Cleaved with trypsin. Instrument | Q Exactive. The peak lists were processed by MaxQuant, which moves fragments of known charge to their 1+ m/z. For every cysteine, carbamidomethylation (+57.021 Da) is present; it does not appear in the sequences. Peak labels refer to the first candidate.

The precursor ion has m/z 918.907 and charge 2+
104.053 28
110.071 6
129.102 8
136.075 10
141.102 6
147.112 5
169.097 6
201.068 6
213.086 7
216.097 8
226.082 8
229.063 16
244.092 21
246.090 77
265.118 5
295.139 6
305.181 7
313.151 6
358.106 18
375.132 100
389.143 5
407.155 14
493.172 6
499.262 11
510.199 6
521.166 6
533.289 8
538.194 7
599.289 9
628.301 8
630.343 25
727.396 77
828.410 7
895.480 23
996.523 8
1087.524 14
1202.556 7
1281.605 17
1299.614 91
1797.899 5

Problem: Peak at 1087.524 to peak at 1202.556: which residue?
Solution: The spacing of 115.032 matches asparagine (N) with deamidation, whose residue mass is 115.027.

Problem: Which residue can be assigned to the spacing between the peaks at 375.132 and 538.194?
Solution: The peaks are 163.062 apart, matching tyrosine (Y) with residue mass 163.063.

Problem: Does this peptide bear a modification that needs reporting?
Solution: Yes, it bears deamidation on N6.

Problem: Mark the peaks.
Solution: 147.112 (y1 +K) | 305.181 (y3 +AS) | 499.262 (y5 +GH) | 628.301 (y6 +E) | 828.410 (y8 +SI) | 1087.524 (y11 +STA) | 1202.556 (y12 +N[+0.9840]) | 1299.614 (y13 +P) | 246.090 (b2 +MN) | 375.132 (b3 +E) | 538.194 (b4 +Y) | 129.102 (y1-18) | 1281.605 (y13-18) | 229.063 (b2-17) | 358.106 (b3-17) | 521.166 (b4-17) | 510.199 (a4) | 213.086 (internal-PN[+0.9840]) | 216.097 (internal-NE-28) | 226.082 (internal-NE-18) | 244.092 (internal-NE) | 389.143 (internal-NEY-18) | 407.155 (internal-NEY) | 104.053 (immonium M) | 110.071 (immonium H) | 136.075 (immonium Y)

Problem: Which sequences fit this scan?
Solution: MNEYPN[+0.9840]STASIEGHASK
Confidence: secure, 99%

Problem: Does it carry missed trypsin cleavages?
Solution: There are none.

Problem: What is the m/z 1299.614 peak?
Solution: The peak at m/z 1299.614 is assigned to y13, which represents the last 13 residues (PNSTASIEGHASK), charge 1+.

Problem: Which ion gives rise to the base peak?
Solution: The peak at m/z 375.132 belongs to b3, i.e. the first 3 residues (MNE), charge 1+.